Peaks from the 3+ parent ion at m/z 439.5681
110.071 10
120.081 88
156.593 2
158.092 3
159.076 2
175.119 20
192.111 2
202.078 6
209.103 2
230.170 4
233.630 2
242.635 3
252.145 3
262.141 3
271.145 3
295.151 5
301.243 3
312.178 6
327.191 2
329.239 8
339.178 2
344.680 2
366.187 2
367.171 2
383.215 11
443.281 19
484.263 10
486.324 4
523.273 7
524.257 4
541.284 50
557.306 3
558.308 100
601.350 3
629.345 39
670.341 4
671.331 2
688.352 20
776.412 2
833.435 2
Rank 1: [+229.1629]-VNDAFGTAHR
Confidence: confident
PTMs: a TMT 6/10/11-plex tag on the N-terminus | Formula: C54[13C]4H90N17[15N]O17 | Theoretical neutral mass: 1315.6836 Da | Precursor mass error: -0.8 ppm | Cleavage: one end was not made by the enzyme
Labelled peaks:
  110.07 immonium H
  120.08 immonium F
  156.59 y2++
  158.09 y1-NH3
  159.08 internal-GT
  175.12 y1
  192.11 y3++
  209.10 internal-AH
  230.17 cleaved tag
  233.63 y4-H2O++
  242.64 y4++
  262.14 y5-H2O++
  271.15 y5++
  295.15 y2-NH3
  301.24 a1
  312.18 y2
  329.24 b1
  344.68 y6++
  366.19 y3-NH3
  367.17 internal-GTAH
  383.22 y3
  443.28 b2
  484.26 y4
  523.27 y5-H2O
  524.26 y5-NH3
  541.28 y5
  558.31 b3
  601.35 a4
  629.35 b4
  670.34 y6-H2O
  671.33 y6-NH3
  688.35 y6
  776.41 b5
  833.44 b6

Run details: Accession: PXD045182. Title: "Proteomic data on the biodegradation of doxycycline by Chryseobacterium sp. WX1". Sample source (organism): Chryseobacterium sp. P567. Experimental condition: strain: WX1; material: cells; time: 24 h; medium: doxycycline degradation medium. Proteolytic enzyme: trypsin. The instrument was Orbitrap Exploris 480, and the fragmentation method was HCD.